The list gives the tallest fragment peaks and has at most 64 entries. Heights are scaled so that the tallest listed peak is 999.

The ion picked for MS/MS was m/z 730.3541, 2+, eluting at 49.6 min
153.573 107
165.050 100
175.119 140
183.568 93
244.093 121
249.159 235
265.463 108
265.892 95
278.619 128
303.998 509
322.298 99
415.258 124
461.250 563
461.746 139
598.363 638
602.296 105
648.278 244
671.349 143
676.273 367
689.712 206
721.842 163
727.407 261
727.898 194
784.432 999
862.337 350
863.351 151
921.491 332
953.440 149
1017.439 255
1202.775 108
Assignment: (pyro)-QTYYHGEPINVR
Reliability: 90%
Modified residues: cyclisation to pyroglutamate on the N-terminus | Elemental formula: C66H94N18O20 | Monoisotopic mass: 1458.6892 Da | Error: +3.1 ppm | Share of listed intensity explained: 56% | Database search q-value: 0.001 | Residues whose order the peaks leave open: Q1-Y4, P8-V11
Peak assignments:
153.573 107 unknown
165.050 100 unknown
175.119 140 y1
183.568 93 unknown
244.093 121 unknown
249.159 235 unknown
265.463 108 unknown
265.892 95 unknown
278.619 128 unknown
303.998 509 unknown
322.298 99 unknown
415.258 124 unknown
461.250 563 y8++
461.746 139 unknown
598.363 638 y5
602.296 105 unknown
648.278 244 a5
671.349 143 unknown
676.273 367 b5
689.712 206 unknown
721.842 163 parent-NH3++
727.407 261 y6
727.898 194 unknown
784.432 999 y7
862.337 350 b7
863.351 151 unknown
921.491 332 y8
953.440 149 unknown
1017.439 255 unknown
1202.775 108 unknown

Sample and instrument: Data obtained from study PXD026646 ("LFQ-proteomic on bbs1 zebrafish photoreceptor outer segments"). The biological material was derived from Danio rerio. Conditions of this sample: material: photoreceptor outer segments (retina); genotype: wild type sibling; time: adult, 5 months; extract: sucrose gradient enriched outer segments. The digestion used trypsin. Tandem mass spectra were obtained on Q Exactive HF by means of HCD fragmentation.